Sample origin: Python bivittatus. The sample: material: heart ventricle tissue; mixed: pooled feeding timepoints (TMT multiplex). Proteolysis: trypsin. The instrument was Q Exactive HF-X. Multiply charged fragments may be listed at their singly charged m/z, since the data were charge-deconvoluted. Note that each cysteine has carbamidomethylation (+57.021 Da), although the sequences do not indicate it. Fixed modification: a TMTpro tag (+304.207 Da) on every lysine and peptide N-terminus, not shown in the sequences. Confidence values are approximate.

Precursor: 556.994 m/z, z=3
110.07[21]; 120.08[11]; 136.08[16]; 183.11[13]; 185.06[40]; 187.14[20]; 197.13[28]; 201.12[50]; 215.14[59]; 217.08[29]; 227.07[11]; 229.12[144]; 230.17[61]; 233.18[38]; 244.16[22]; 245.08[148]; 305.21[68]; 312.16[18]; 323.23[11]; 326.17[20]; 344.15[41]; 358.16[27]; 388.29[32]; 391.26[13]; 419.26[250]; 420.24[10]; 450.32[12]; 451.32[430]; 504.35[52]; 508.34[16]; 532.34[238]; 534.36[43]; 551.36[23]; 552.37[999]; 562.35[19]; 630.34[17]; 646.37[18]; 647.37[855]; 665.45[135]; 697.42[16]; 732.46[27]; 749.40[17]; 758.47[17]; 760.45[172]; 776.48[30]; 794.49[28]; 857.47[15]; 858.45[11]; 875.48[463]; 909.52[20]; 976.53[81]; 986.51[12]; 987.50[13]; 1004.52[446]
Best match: NIDLDEITK
Estimated confidence: 99%
Theoretical neutral mass: 1667.9591 Da
Cleavages seen: 8 of 8
Source protein: Collagen alpha-3(VI) chain isoform X1 (COL6A3, A0A9F5IM57)
Residues: 1569-1577
Species: Python bivittatus
Observed mass: 1667.960 Da
Peak assignments: int. IT-CO = 187.14 | int. IT-H2O = 197.13 | int. ID-CO = 201.12 | int. IT = 215.14 | int. DE-CO = 217.08 | int. DE-H2O = 227.07 | int. ID = 229.12 | int. DE = 245.08 | tag ion = 305.21 | int. DLD = 344.15 | int. LDE = 358.16 | a1 = 391.26 | b1 = 419.26 | y1 = 451.32 | a2 = 504.35 | b2 = 532.34 | y2-H2O = 534.36 | y2 = 552.37 | b3-NH3 = 630.34 | b3 = 647.37 | y3 = 665.45 | a4 = 732.46 | b4 = 760.45 | y4-H2O = 776.48 | y4 = 794.49 | b5-H2O = 857.47 | b5-NH3 = 858.45 | b5 = 875.48 | y5 = 909.52 | a6 = 976.53 | b6-H2O = 986.51 | b6-NH3 = 987.50 | b6 = 1004.52